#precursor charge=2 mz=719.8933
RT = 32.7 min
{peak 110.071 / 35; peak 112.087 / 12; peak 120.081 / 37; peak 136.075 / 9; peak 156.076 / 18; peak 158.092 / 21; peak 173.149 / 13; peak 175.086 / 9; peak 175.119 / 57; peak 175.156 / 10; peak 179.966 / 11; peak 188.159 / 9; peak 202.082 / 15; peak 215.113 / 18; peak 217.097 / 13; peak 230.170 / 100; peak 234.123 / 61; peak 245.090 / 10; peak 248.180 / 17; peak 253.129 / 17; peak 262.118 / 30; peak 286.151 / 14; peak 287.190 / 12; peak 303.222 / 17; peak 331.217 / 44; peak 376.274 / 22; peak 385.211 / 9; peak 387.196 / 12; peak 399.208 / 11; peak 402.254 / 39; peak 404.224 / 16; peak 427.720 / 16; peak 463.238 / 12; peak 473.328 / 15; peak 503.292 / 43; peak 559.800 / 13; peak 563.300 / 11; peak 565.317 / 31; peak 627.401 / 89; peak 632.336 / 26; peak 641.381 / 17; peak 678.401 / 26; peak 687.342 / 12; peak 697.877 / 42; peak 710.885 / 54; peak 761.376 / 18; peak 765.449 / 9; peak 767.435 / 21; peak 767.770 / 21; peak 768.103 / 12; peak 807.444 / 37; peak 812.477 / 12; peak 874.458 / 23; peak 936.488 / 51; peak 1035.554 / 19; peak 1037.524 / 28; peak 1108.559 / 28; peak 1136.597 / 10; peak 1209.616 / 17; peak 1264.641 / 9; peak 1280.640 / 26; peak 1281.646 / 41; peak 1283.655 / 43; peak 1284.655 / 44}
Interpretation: (tmt)-TAYLEEVTAGR, secure
PTMs: a TMT 6/10/11-plex tag on the N-terminus | Molecular formula: C60[13C]4H104N15[15N]O21 | Theoretical neutral mass: 1437.7666 Da | Error: +3.7 ppm | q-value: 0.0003
Fragment ions:
Imm-R-NH3 112.087
Imm-Y 136.075
y1-NH3 158.092
y1 175.119
y2-NH3 215.113
cleaved tag 230.170
y3-NH3 286.151
a1 303.222
b1 331.217
y4-NH3 387.196
b2 402.254
y4 404.224
y5 503.292
b3 565.317
y6 632.336
b4 678.401
parent-H2O(2+) 710.885
y7 761.376
b5 807.444
y8 874.458
b6 936.488
b7 1035.554
y9 1037.524
y10 1108.559
b8 1136.597

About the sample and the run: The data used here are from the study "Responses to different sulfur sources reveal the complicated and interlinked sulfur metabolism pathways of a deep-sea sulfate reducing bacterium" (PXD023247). Source species: Oceanidesulfovibrio marinus. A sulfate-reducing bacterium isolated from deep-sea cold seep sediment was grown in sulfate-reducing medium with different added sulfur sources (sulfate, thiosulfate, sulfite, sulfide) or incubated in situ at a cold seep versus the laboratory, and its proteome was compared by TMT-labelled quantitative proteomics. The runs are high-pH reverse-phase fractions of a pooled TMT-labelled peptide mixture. Sample details: run type: fraction series; strain: CS1; material: cells. Digestion was done with trypsin. Setup: Q Exactive Plus, HCD.